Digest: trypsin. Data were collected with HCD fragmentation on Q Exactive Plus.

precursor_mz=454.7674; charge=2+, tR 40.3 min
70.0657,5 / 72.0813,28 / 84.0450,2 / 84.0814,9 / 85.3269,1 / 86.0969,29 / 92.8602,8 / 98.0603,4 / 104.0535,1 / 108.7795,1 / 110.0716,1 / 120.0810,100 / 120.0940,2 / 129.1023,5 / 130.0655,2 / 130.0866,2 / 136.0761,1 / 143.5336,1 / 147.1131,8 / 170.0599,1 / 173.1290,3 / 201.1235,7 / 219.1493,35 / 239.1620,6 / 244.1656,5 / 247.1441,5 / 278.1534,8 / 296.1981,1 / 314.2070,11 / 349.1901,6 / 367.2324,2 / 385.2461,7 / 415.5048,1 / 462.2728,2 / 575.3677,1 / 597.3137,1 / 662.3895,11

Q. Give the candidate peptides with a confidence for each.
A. FVSLLAMK
Assignment confidence: 99%

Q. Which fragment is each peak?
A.
- 72.0813: Imm-V
- 84.0814: Imm-K-17
- 86.0969: Imm-L/I
- 104.0535: Imm-M
- 120.0810: Imm-F
- 129.1023: y1-18
- 130.0866: y1-17
- 147.1131: y1
- 173.1290: internal-SL-28
- 201.1235: internal-SL
- 219.1493: a2
- 247.1441: b2
- 278.1534: y2
- 296.1981: internal-SLL-18
- 314.2070: internal-SLL
- 349.1901: y3
- 385.2461: internal-SLLA
- 462.2728: y4
- 662.3895: y6